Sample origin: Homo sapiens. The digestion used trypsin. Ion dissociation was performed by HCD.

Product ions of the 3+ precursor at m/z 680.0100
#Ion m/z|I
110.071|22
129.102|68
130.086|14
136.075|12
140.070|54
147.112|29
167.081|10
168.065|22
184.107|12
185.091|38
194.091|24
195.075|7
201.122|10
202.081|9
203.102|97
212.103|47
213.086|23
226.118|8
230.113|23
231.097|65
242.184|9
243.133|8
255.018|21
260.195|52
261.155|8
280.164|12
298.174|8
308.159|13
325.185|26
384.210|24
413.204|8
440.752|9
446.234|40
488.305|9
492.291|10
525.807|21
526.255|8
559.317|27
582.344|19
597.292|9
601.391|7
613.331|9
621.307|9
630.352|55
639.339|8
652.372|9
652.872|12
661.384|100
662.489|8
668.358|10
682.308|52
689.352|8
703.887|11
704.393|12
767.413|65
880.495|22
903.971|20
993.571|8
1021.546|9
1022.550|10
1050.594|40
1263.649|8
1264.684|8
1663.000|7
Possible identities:
1. TETEGQKLEYEQLLDIK with an M+1 precursor (45%)
2. TETEGQ[+0.9840]KLEYEQLLDIK (25%)
3. TETEGQKLEYEQ[+0.9840]LLDIK (15%)
Ion assignments under the best match: [(129.102, "y1-H2O"), (130.086, "y1-NH3"), (136.075, "Y immonium"), (147.112, "y1"), (203.102, "a2"), (213.086, "b2-H2O"), (231.097, "b2"), (242.184, "y2-H2O"), (260.195, "y2"), (488.305, "y4"), (601.391, "y5"), (903.971, "y15^2"), (1021.546, "y8"), (1022.550, "y8 M+1")]